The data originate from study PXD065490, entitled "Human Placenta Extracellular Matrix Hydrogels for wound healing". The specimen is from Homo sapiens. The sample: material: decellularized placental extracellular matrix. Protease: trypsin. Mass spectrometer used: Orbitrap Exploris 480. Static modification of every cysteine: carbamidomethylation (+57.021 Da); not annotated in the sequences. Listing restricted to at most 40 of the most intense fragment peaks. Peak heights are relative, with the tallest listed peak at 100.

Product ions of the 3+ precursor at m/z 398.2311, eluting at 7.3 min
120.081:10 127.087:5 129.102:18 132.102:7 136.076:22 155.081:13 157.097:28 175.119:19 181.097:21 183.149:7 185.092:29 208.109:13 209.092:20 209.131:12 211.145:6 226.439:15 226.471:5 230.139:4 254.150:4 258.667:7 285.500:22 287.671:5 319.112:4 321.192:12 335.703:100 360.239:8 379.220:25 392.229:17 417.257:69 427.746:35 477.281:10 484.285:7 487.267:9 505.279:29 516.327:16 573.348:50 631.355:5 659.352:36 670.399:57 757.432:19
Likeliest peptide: QPLPSPGVGGKR
Est. probability: 99%
Modifications: none; Molecular formula: C52H89N17O15; Precursor mass error: -0.8 ppm; Cleavages seen: 9 of 11; Protein match: Collagen alpha-3(VI) chain (COL6A3, P12111); Position in protein: 1221-1232; Taxon: Homo sapiens; Measured neutral mass: 1191.671 Da; Residues the ladder does not order: Q1-P2, G10-K11
What each peak is: [(175.119, "y1"), (360.239, "y3"), (417.257, "y4"), (209.131, "y4++"), (516.327, "y5"), (258.667, "y5++"), (573.348, "y6"), (670.399, "y7"), (335.703, "y7++"), (757.432, "y8"), (379.220, "y8++"), (427.746, "y9++"), (285.500, "y9+++"), (484.285, "y10++"), (208.109, "b2-H2O"), (209.092, "b2-NH3"), (321.192, "b3-H2O"), (505.279, "b5-H2O"), (659.352, "b7-H2O"), (392.229, "prec-H2O+++"), (127.087, "PG-CO internal"), (129.102, "GV-CO internal"), (155.081, "PG internal"), (157.097, "GV internal"), (183.149, "PL-CO internal"), (185.092, "PS internal"), (211.145, "PL internal"), (254.150, "PGV internal")]